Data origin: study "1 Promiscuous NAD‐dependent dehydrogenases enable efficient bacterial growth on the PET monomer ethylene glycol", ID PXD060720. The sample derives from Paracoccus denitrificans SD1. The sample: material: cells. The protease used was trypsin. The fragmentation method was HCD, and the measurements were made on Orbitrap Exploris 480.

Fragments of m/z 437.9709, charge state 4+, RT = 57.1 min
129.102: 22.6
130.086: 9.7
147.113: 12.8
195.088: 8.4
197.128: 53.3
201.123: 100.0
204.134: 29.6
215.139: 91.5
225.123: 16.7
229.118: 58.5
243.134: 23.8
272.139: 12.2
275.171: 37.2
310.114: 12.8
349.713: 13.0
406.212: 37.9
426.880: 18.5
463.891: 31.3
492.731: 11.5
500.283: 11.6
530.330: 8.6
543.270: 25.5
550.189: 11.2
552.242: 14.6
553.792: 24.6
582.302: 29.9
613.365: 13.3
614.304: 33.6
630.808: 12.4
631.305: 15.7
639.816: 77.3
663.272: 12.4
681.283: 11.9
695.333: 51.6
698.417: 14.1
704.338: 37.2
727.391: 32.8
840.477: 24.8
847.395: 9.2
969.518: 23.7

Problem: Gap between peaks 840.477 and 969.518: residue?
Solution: For a gap of 129.041, the match is glutamate (E), with residue mass 129.043.

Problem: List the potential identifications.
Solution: VELEN[Deamidated]GHEIIAHMAGK
Chance of being right: 98%

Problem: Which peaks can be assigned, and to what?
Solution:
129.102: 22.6 [y1-H2O]
130.086: 9.7 [y1-NH3]
147.113: 12.8 [y1]
195.088: 8.4 [int. GH]
197.128: 53.3 [?]
201.123: 100.0 [a2]
204.134: 29.6 [y2]
215.139: 91.5 [?]
225.123: 16.7 [?]
229.118: 58.5 [b2]
243.134: 23.8 [y7^3+]
272.139: 12.2 [y5^2+]
275.171: 37.2 [y3]
310.114: 12.8 [int. N[Deamidated]GH]
349.713: 13.0 [?]
406.212: 37.9 [y4]
426.880: 18.5 [y12^3+]
463.891: 31.3 [?]
492.731: 11.5 [?]
500.283: 11.6 [?]
530.330: 8.6 [?]
543.270: 25.5 [y5]
550.189: 11.2 [?]
552.242: 14.6 [?]
553.792: 24.6 [y10^2+]
582.302: 29.9 [y11^2+]
613.365: 13.3 [?]
614.304: 33.6 [y6]
630.808: 12.4 [y12-H2O^2+]
631.305: 15.7 [y12-NH3^2+]
639.816: 77.3 [y12^2+]
663.272: 12.4 [?]
681.283: 11.9 [?]
695.333: 51.6 [y13-H2O^2+]
698.417: 14.1 [?]
704.338: 37.2 [y13^2+]
727.391: 32.8 [y7]
840.477: 24.8 [y8]
847.395: 9.2 [?]
969.518: 23.7 [y9]